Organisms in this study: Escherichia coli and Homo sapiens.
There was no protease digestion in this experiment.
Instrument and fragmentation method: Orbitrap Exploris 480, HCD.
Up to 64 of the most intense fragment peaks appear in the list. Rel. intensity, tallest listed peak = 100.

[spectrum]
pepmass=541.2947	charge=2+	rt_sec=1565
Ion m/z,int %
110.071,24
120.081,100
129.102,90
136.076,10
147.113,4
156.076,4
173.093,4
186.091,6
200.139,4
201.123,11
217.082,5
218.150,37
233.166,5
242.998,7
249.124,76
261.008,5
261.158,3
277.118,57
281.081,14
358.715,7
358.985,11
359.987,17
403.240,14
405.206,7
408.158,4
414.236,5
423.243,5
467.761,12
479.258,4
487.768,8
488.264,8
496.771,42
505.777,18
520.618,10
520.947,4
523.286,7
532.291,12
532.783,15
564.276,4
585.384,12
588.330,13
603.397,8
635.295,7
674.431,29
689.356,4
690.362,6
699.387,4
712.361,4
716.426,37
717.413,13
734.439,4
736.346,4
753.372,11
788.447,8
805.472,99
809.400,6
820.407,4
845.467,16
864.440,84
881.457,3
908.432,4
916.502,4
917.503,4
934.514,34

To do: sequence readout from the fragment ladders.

The uncharged mass of the precursor at m/z 541.2947 (2+) is 1080.575 Da.

y ions: C-terminus first, starting mass water plus a proton (19.018):
y2 218.150: +199.132 = a gap consistent with A + K
y? 603.397: +385.247 = an open gap
y? 674.431: +71.034 = A
y? 805.472: +131.041 = M
y? 934.514: +129.042 = E
From: last y ion; to: whole peptide (MH+); difference: 147.07 = F

Reading the b ions from the N-terminus, with a proton (1.007) as the start:
b2 277.118: +276.111 = a gap consistent with E + F
b3 408.158: +131.040 = M
b5 635.295: +227.137 = a gap consistent with A + R, or L/I + N, or Q + V
b6 736.346: +101.051 = T
b7 864.440: +128.094 = K
Last b -> MH+ - H2O (whole peptide): 199.13 = a gap consistent with A + K

The complement of y 603.397 lies 156.10 from b 635.295: R

Putting the steps together: FEMARTK{199.132}. This is not a full sequence.

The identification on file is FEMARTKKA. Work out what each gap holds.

KA accounts for the 199.132 gap (calc. 199.132).
The whole peptide comes to 1080.575 Da, against 1080.575 measured.

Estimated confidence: 0.99
Peak identities: 120.08 [immonium F]; 200.14 [y2-H2O]; 201.12 [y2-NH3]; 218.15 [y2]; 249.12 [a2]; 277.12 [b2]; 403.24 [y7^2]; 408.16 [b3]; 467.76 [y8^2]; 487.77 [b8-H2O^2]; 496.77 [b8^2]; 532.29 [prec-H2O^2]; 532.78 [prec-NH3^2]; 585.38 [y5-H2O]; 603.40 [y5]; 635.30 [b5]; 674.43 [y6]; 736.35 [b6]; 788.45 [y7-NH3]; 805.47 [y7]; 864.44 [b7]; 916.50 [y8-H2O]; 917.50 [y8-H2O iso1]; 934.51 [y8]